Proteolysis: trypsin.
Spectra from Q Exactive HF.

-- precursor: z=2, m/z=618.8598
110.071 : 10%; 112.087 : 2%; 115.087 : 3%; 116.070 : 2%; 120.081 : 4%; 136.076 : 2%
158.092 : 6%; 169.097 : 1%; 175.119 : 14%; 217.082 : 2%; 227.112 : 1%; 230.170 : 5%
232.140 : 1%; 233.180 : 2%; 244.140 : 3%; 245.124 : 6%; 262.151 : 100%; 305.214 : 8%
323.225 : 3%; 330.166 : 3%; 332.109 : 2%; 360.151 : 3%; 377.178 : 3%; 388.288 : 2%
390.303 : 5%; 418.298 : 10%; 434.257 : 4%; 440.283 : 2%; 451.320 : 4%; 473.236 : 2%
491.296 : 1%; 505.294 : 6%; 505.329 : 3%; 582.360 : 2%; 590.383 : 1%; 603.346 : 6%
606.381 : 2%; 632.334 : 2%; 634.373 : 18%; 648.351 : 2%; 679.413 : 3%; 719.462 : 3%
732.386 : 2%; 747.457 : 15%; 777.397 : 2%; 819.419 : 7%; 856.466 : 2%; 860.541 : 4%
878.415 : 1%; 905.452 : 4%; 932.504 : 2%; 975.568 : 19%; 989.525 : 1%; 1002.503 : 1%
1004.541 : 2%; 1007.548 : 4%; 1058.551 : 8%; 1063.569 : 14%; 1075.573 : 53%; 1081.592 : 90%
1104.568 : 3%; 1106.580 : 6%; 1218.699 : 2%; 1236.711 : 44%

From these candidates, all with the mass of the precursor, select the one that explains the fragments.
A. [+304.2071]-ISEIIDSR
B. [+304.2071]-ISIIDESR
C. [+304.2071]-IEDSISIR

[+304.2071]-ISEIIDSR, listed as A. Matching the b and y ions to the spectrum gives 12 for A, 7 for B and 3 for C.

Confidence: 0.99
Ion assignments:
* 112.087 = imm(R-NH3)
* 158.092 = y1-NH3
* 175.119 = y1
* 217.082 = int. SE
* 244.140 = y2-H2O
* 245.124 = y2-NH3
* 262.151 = y2
* 305.214 = intact tag
* 330.166 = int. SEI
* 360.151 = y3-NH3
* 377.178 = y3
* 390.303 = a1
* 418.298 = b1
* 473.236 = y4-NH3
* 505.329 = b2
* 603.346 = y5
* 606.381 = a3
* 634.373 = b3
* 719.462 = a4
* 732.386 = y6
* 747.457 = b4
* 819.419 = y7
* 860.541 = b5
* 975.568 = b6
* 1236.711 = precursor